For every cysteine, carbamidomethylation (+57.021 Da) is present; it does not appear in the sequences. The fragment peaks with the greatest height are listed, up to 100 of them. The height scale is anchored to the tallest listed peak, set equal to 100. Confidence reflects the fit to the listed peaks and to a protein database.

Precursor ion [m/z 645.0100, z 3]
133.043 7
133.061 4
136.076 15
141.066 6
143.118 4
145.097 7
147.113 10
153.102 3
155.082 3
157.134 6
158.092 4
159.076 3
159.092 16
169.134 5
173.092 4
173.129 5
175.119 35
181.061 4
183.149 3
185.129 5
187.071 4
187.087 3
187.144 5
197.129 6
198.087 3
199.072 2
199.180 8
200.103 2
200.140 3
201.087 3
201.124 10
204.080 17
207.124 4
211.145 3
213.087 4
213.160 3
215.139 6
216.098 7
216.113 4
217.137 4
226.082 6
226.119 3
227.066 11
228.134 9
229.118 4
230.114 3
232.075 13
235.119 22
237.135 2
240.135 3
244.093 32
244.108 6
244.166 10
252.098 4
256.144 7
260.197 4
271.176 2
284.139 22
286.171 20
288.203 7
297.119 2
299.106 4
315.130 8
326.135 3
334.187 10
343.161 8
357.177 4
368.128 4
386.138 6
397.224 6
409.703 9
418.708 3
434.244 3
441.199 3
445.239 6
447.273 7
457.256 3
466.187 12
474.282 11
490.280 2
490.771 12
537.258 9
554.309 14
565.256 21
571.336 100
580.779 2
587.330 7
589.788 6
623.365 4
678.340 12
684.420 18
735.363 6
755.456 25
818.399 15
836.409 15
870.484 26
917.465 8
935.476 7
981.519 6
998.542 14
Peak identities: 571.336 y4, 175.119 y1, 244.093 internal-QD, 870.484 y7, 755.456 y6, 235.119 internal-PH, 284.139 internal-PW, 565.256 b5, 286.171 y4^2, 684.420 y5, 204.080 a2, 159.092 imm(W), 836.409 b8, 818.399 b8-H2O, 554.309 y4-NH3, 998.542 y8, 232.075 b2, 678.340 b6, 466.187 b4, 490.771 y8-H2O^2, 474.282 y3, 201.124 internal-TV, 334.187 internal-PHV, 537.258 a5, 409.703 b8-H2O^2, 228.134 internal-VQ, 343.161 internal-VQD, 917.465 b9-H2O, 315.130 internal-QDA, 133.043 a1, 935.476 b9, 216.098 internal-QD-CO, 288.203 y2, 447.273 internal-PHVI, 256.144 internal-PW-CO, 397.224 internal-LPW, 157.134 internal-AL-CO, 735.363 b7, 589.788 b11^2, 141.066 internal-GT-H2O, 981.519 y8-NH3, 185.129 internal-AL, 173.129 internal-TV-CO, 158.092 y1-NH3, 207.124 internal-PH-CO, 187.071 internal-DA, 159.076 internal-GT, 457.256 y3-NH3, 200.140 internal-VQ-CO, 183.149 internal-LP-CO, 418.708 b8^2, 213.160 internal-VI, 211.145 internal-LP, 271.176 y2-NH3, 237.135 internal-HV, 580.779 b11-H2O^2
Candidate peptides:
* CAPHVIGTVQDALPWLR - 99%
Formula: C87H137N25O23S
Theoretical neutral mass: 1932.0040 Da
Precursor mass error: +2.2 ppm
Intensity explained: 76%
Cleavages seen: 14 of 16
Observed mass: 1932.008 Da

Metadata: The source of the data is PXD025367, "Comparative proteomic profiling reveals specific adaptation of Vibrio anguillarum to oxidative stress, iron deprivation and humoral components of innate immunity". The sample was obtained from Vibrio anguillarum. The digesting enzyme was trypsin. These are HCD spectra acquired on Q Exactive.